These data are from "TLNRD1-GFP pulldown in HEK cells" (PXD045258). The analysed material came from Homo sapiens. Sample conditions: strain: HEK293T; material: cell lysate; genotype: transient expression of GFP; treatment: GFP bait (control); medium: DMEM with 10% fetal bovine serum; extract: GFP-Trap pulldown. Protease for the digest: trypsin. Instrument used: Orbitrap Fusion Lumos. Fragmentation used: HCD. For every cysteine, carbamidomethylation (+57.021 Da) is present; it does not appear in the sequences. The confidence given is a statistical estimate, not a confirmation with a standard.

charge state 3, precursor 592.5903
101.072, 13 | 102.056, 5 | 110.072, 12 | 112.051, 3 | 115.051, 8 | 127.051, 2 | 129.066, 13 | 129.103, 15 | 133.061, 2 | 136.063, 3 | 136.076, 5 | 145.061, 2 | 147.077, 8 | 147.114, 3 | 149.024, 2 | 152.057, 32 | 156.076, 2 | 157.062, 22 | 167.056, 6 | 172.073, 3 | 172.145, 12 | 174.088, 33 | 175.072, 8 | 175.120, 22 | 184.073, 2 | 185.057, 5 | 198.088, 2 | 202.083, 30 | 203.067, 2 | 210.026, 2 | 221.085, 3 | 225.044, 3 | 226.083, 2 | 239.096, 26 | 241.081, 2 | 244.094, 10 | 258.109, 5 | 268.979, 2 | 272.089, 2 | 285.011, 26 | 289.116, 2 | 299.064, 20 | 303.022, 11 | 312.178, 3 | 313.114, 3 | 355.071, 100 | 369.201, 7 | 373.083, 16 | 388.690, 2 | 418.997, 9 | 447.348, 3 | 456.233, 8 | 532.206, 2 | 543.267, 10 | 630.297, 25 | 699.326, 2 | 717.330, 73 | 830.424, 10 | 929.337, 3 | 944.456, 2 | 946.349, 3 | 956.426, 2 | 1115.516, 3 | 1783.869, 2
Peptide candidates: {"NSSDQEGNNISSSSGHR": "99%"}
Theoretical neutral mass: 1774.7466 Da; Intensity explained: 41%; Bond coverage: 13 of 16; Species: Homo sapiens; Neutral mass: 1774.749 Da; Residues the ladder does not order: N1-S2, D4-Q5, G7-N8
Peaks accounted for:
y7	717.330
a2	174.088
b2	202.083
y6	630.297
y1	175.120
imm. Q	101.072
imm. H	110.072
y5	543.267
y8	830.424
y4	456.233
y3	369.201
imm. E	102.056
b2-NH3	185.057
b9	946.349
y2	312.178
b9-NH3	929.337
y11	1115.516
b2-H2O	184.073
b3-NH3	272.089
y9	944.456
y7-H2O	699.326
b3	289.116
b5	532.206